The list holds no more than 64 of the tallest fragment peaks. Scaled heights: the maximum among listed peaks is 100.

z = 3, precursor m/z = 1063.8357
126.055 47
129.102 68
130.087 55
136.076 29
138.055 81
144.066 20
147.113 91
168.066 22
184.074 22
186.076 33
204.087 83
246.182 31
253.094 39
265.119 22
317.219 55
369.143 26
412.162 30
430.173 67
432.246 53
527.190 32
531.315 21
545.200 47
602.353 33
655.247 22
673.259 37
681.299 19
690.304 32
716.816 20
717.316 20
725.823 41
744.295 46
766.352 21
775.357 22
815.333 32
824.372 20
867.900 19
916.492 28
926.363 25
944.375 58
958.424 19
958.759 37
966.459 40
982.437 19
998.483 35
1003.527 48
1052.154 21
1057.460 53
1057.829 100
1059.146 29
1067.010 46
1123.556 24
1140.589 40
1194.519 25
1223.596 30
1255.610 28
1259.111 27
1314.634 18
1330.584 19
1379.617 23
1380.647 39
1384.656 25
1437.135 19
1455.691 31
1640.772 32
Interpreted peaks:
147.113,y1
246.182,y2
317.219,y3
432.246,y4
531.315,y5
602.353,y6
916.492,y8
1003.527,y9
1140.589,y10
1255.610,y11
1384.656,y12
1455.691,y13
1640.772,y15
998.483,y19²⁺
1067.010,y20²⁺
1123.556,y21²⁺
1223.596,y23²⁺
1259.111,y24²⁺
1380.647,y26²⁺
966.459,y27³⁺
430.173,b3
545.200,b4
673.259,b5
744.295,b6
815.333,b7
944.375,b8
1057.460,b9
1194.519,b10
690.304,b12²⁺
725.823,b13²⁺
775.357,b14²⁺
867.900,b16²⁺
1437.135,b26²⁺
129.102,y1-H2O
130.087,y1-NH3
1314.634,y25-NH3²⁺
412.162,b3-H2O
527.190,b4-H2O
655.247,b5-H2O
926.363,b8-H2O
681.299,b12-H2O²⁺
716.816,b13-H2O²⁺
717.316,b13-NH3²⁺
766.352,b14-H2O²⁺
265.119,a2
1057.829,prec-H2O³⁺
253.094,internal-HD
136.076,imm(Y)
Peptide call: EYHDQAAEIHGQAVNAAEDHSWQAVDAVK
ID confidence: 99%
Modified residues: none
Formula: C137H201N41O48
Monoisotopic mass: 3188.4548 Da
Precursor error: +9.6 ppm
Share of listed intensity explained: 77%
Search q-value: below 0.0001
Protein: Putative cuticle protein (BmorCPH2, C0H6F8)
Position in protein: 77-105
Organism: Bombyx mori
Precursor neutral mass: 3188.485 Da

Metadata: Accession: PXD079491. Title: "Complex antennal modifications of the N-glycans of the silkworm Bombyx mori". Origin (species): Bombyx mori. The sample: extract: HILIC glycopeptide enrichment, trypsin in-solution digest. enzyme=trypsin. Fragmentation was carried out by HCD, with Q Exactive HF as the instrument.